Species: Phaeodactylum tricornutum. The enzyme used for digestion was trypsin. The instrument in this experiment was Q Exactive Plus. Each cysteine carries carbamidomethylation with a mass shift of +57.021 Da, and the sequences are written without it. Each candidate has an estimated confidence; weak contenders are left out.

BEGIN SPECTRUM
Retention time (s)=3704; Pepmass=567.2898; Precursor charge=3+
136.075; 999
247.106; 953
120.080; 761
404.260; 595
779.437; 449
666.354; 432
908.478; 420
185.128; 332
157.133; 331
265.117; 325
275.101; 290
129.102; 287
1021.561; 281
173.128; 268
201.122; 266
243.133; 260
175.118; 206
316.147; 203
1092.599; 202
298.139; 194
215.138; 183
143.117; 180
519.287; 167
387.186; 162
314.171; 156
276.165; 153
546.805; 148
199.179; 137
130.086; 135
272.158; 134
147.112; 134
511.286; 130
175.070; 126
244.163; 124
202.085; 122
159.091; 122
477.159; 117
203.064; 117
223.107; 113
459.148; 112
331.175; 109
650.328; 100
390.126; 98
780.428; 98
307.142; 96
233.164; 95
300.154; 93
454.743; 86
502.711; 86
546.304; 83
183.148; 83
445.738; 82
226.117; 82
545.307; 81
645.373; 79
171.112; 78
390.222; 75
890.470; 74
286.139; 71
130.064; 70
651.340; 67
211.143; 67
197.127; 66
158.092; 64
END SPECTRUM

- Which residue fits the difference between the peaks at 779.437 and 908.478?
  The difference is 129.041, which corresponds to glutamate (E), residue mass 129.043.

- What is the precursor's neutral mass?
  The value is 1698.848 Da, the product of (m/z − 1.00728) and 3.

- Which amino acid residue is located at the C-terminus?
  The residue is lysine (K).

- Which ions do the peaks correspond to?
  147.112 [y(1)]; 404.260 [y(3)]; 519.287 [y(4)]; 666.354 [y(5)]; 779.437 [y(6)]; 390.222 [y(6)²⁺]; 908.478 [y(7)]; 454.743 [y(7)²⁺]; 1021.561 [y(8)]; 511.286 [y(8)²⁺]; 1092.599 [y(9)]; 546.805 [y(9)²⁺]; 129.102 [y(1)-H2O]; 130.086 [y(1)-NH3]; 890.470 [y(7)-H2O]; 445.738 [y(7)-H2O²⁺]; 275.101 [b(2)-H2O]; 390.126 [b(3)-H2O]; 477.159 [b(4)-H2O]; 265.117 [a(2)]; 157.133 [internal LA-CO]; 173.128 [internal SL-CO]; 175.070 [internal DS-CO]; 185.128 [internal LA]; 201.122 [internal SL]; 203.064 [internal DS]; 215.138 [internal LE-CO]; 243.133 [internal LE]; 272.158 [internal SLA]; 298.139 [internal DSL-H2O]; 314.171 [internal ALE]; 316.147 [internal DSL]; 387.186 [internal DSLA]; 120.080 [Imm-F]; 136.075 [Imm-Y]

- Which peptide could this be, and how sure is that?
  {"EYDSLALELFDTRK": "secure"}

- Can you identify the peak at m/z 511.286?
  The peak at m/z 511.286 comes from y(8)²⁺, that is, the last 8 residues (LELFDTRK), charge 2+.

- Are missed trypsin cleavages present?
  Total missed: 1 (after R13).

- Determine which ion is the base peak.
  At m/z 136.075: Imm-Y, corresponding to the immonium ion of tyrosine.

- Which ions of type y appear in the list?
  y1, y3, y4, y5, y6, y7, y8 and y9.